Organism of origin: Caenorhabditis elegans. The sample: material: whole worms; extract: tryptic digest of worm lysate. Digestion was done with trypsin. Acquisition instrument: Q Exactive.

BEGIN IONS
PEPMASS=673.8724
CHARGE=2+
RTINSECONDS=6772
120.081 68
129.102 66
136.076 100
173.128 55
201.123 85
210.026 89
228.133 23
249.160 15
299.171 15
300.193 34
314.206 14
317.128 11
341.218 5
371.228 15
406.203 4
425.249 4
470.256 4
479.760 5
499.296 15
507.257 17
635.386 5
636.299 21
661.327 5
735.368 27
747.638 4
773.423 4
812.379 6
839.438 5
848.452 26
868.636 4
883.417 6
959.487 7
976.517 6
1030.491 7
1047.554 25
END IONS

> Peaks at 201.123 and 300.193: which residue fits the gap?
The separation is 99.070, consistent with valine (V) at residue mass 99.068.

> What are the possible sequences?
SLVAQLVETQMK 0.99

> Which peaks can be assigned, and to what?
201.123 = b2, 129.102 = y1-H2O, 173.128 = a2, 300.193 = b3, 735.368 = y6, 848.452 = y7, 1047.554 = y9, 636.299 = y5, 507.257 = y4, 299.171 = VAQ internal, 499.296 = b5, 371.228 = b4, 959.487 = y8-NH3, 976.517 = y8, 479.760 = y8-H2O^2, 341.218 = QLV internal
Likely also present: GVC(+57.02)FAMEYLEK, 2+, precursor 673.81. Ions: 317.128 = b3, 812.379 = y6, 883.417 = y7, 1030.491 = y8